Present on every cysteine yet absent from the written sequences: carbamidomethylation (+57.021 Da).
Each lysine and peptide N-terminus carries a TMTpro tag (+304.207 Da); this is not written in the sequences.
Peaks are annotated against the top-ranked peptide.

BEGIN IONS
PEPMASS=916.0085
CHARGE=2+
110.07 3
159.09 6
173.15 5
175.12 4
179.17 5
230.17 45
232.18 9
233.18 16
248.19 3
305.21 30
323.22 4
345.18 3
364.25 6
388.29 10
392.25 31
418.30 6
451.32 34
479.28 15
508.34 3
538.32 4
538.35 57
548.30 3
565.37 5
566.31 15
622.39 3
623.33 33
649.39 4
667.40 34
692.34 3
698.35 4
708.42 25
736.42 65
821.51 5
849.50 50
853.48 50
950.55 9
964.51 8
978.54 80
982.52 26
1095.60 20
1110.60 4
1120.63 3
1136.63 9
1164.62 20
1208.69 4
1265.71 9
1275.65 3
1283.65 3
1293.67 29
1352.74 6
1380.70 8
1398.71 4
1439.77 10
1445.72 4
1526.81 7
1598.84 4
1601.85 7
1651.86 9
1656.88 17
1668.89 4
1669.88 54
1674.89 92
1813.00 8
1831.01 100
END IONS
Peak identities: 159.09 [imm. W]; 305.21 [tag ion]; 345.18 [int SSGL]; 364.25 [a1]; 392.25 [b1]; 451.32 [y1]; 479.28 [b2]; 538.32 [a3]; 538.35 [y2]; 548.30 [y6²⁺]; 566.31 [b3]; 623.33 [b4]; 649.39 [y3-H2O]; 667.40 [y3]; 708.42 [a5]; 736.42 [b5]; 821.51 [a6]; 849.50 [b6]; 853.48 [y4]; 950.55 [a7]; 964.51 [y5-H2O]; 978.54 [b7]; 982.52 [y5]; 1095.60 [y6]; 1136.63 [a8]; 1164.62 [b8]; 1208.69 [y7]; 1265.71 [y8]; 1275.65 [b9-H2O]; 1293.67 [b9]; 1352.74 [y9]; 1380.70 [b10]; 1439.77 [y10]; 1831.01 [prec]
Call: SSSGLLEWESK - near certain
Modified residues: only the fixed ones; Calculated mass: 1830.0020 Da; Precursor error: +0.2 ppm; Matched intensity: 70%; Bond coverage: 10 of 10; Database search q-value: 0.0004; Measured neutral mass: 1830.002 Da

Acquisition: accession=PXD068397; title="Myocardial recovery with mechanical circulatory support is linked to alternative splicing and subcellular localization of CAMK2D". The sample is from Homo sapiens. Digestion was done with trypsin. Instrument for these spectra: Q Exactive HF-X. Fragments with a clear isotope pattern were recalculated as singly charged ions.